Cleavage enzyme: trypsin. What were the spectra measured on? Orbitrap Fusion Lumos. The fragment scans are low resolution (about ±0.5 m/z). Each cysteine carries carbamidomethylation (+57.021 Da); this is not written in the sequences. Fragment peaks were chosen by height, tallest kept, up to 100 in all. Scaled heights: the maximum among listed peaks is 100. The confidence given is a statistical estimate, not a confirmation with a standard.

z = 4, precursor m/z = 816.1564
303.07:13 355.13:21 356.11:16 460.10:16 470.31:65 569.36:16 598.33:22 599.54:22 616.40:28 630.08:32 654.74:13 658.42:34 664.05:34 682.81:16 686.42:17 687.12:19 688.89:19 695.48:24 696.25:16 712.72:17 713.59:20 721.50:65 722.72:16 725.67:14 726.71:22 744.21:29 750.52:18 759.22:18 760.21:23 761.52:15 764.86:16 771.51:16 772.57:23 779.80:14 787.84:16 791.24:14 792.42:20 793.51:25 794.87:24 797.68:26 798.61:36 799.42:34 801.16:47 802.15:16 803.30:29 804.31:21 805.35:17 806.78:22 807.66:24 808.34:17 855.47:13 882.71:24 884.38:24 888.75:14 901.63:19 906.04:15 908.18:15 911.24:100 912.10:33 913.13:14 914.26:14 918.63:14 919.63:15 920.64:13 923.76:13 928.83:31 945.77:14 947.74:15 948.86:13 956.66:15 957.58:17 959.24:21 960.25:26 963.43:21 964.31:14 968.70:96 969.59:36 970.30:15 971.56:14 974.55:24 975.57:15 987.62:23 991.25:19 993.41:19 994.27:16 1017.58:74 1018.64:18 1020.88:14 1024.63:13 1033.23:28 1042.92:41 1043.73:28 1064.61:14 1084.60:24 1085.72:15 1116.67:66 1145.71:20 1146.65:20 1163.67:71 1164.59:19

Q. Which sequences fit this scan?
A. FGSSVAHLGDLNQDGYNDIAIGVPFAGKDQR, confident

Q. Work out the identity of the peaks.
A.
y2+: 303.07
y8+: 918.63
y9+: 1017.58
y12++: 630.08
y15++: 801.16
y16++: 882.71
y17++: 911.24
y18++: 968.70
y26+++: 928.83
b10+: 971.56
b11+: 1084.60
b13++: 664.05
b14++: 721.50
b23-H2O++: 1163.67
b7+ or y13++: 686.42
y9+ iso1: 1018.64
b11+ iso1: 1085.72

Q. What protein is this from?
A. Integrin alpha-8 (Itga8, F7F1E3), residues 385 to 415; number of other genes with the same peptide: 1.

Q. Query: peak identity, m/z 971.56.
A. The identity of the m/z 971.56 peak is b10+: the first 10 residues (FGSSVAHLGD), charge 1+.

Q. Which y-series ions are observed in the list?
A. y2, y8, y9, y12, y15, y16, y17, y18 and y26.

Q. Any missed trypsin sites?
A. Cleavage was missed after K28, for a total of 1.